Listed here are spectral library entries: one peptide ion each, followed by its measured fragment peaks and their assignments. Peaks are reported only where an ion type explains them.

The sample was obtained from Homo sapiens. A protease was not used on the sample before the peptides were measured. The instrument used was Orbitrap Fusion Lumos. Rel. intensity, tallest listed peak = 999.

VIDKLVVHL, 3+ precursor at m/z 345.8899
> 110.071	550 imm(H)
> 132.102	58 y(1)
> 185.164	349 a(2)
> 201.123	85 int. ID-28
> 213.160	85 b(2)
> 229.118	85 int. ID
> 237.134	184 int. VH
> 244.128	186 int. DK
> 251.149	137 y(2)-18
> 269.160	999 y(2)
> 336.202	157 int. VVH
> 357.213	126 int. IDK
> 368.228	352 y(3)
> 428.285	30 a(4)
> 438.271	50 b(4)-18
> 440.320	62 int. KLVV
> 449.285	114 y(4)-18
> 456.280	165 b(4)
> 467.297	294 y(4)
> 470.298	86 int. IDKL
> 541.370	29 a(5)
> 569.367	99 b(5)
> 580.380	500 y(5)
> 640.440	29 a(6)
> 650.424	36 b(6)-18
> 668.434	98 b(6)
> 708.476	441 y(6)
> 805.492	179 y(7)-18
> 823.501	630 y(7)
> 936.584	130 y(8)
Reliability: 99%

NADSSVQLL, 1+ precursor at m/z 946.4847
> 132.102	229 y(1)
> 158.092	273 a(2)
> 186.087	999 b(2)
> 272.087	305 int. DSS-18
> 290.096	130 int. DSS
> 301.113	618 b(3)
> 315.165	221 int. SVQ
> 355.233	643 y(3)-18
> 370.135	269 b(4)-18
> 388.145	322 b(4)
> 457.167	737 b(5)-18
> 458.150	237 b(5)-17
> 475.178	244 b(5)
> 556.234	585 b(6)-18
> 574.245	230 b(6)
> 702.302	204 b(7)
Reliability: 99%